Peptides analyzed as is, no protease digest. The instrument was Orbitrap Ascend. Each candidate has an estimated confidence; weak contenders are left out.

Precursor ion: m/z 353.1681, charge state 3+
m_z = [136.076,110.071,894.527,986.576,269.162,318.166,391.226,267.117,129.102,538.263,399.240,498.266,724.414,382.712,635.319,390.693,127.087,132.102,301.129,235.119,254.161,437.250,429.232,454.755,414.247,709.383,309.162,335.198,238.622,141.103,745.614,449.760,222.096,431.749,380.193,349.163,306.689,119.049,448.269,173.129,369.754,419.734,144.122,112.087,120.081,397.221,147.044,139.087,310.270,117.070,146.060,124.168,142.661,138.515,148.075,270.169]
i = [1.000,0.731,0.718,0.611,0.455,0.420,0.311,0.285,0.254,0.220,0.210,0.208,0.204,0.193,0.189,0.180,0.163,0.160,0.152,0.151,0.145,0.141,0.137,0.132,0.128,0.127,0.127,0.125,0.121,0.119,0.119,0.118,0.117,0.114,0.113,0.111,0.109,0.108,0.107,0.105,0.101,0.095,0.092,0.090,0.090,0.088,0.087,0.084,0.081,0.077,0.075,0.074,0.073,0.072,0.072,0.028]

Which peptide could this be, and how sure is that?
GAMYHTQHL
Certainty: high

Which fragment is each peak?
132.10 (y1), 269.16 (y2), 397.22 (y3), 498.27 (y4), 635.32 (y5), 318.17 (y5^2), 380.19 (y3-NH3), 309.16 (y5-H2O^2), 390.69 (y6-H2O^2), 110.07 (Imm-H), 136.08 (Imm-Y)